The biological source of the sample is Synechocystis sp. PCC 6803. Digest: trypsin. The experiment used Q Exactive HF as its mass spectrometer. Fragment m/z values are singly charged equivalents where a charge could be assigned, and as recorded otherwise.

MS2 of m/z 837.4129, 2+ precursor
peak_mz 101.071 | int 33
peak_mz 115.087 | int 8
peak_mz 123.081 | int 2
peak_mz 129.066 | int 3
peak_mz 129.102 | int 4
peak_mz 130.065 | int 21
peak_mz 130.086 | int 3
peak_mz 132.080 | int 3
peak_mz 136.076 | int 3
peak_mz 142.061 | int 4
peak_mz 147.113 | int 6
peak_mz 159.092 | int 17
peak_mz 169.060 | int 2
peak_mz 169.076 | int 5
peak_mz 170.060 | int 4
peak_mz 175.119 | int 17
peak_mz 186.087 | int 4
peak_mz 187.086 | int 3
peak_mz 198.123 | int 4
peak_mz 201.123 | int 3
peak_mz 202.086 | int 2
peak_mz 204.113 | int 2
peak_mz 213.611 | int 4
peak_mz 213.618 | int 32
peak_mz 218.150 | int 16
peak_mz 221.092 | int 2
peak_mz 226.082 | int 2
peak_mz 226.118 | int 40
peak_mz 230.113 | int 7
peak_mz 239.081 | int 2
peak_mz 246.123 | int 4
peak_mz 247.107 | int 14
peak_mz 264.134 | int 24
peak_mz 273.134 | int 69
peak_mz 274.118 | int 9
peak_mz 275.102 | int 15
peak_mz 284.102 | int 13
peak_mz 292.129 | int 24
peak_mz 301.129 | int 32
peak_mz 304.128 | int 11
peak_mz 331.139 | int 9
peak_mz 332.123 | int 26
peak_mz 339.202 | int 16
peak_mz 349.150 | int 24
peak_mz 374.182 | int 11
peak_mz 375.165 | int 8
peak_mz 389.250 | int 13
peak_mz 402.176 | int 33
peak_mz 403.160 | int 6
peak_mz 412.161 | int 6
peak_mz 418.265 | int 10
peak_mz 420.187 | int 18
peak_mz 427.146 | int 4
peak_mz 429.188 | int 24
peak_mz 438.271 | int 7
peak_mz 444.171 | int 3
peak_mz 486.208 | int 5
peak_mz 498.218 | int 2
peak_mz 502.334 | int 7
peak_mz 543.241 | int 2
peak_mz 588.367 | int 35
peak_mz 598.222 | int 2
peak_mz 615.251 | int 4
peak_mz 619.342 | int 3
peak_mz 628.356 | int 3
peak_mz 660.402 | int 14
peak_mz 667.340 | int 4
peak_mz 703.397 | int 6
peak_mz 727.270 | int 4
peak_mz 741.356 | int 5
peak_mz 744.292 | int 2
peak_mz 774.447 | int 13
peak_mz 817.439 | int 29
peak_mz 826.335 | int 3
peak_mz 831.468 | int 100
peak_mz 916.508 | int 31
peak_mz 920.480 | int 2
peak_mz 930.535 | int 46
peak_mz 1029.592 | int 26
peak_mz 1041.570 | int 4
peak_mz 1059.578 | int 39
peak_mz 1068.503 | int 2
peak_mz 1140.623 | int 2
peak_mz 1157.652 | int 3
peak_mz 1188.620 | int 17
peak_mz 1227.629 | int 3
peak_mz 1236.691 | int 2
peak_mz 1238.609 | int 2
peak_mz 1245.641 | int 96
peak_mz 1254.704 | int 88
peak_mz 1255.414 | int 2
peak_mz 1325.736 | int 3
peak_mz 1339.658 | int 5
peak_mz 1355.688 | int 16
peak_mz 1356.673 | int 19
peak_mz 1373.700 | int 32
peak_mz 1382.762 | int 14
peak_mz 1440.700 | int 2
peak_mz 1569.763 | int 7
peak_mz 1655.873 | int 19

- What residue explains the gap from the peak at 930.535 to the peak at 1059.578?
  With a residue mass of 129.043, glutamate (E) matches the gap of 129.043.

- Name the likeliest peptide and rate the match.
  NWQGEEVGNASLTLR [99%]

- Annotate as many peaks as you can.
  101.07 Imm-Q; 159.09 Imm-W; 175.12 y(1); 186.09 int QG; 201.12 int SL; 273.13 a(2); 284.10 b(2)-NH3; 301.13 b(2); 389.25 y(3); 412.16 b(3)-NH3; 429.19 b(3); 444.17 int QGEE; 486.21 b(4); 502.33 y(4); 598.22 b(5)-NH3; 615.25 b(5); 660.40 y(6); 727.27 b(6)-NH3; 744.29 b(6); 774.45 y(7); 826.34 b(7)-NH3; 831.47 y(8); 930.54 y(9); 1041.57 y(10)-H2O; 1059.58 y(10); 1188.62 y(11); 1227.63 y(12)-H2O; 1245.64 y(12); 1355.69 y(13)-H2O; 1356.67 y(13)-NH3; 1373.70 y(13)

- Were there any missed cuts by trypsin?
  It has none.

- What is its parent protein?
  Large ribosomal subunit protein uL4 (rplD, P73319), residues 8 to 22.

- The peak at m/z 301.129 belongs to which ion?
  It is b(2) at m/z 301.129: the first 2 residues (NW), charge 1+.

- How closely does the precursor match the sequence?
  The theoretical m/z is 837.4157, which gives an error of -3.4 ppm.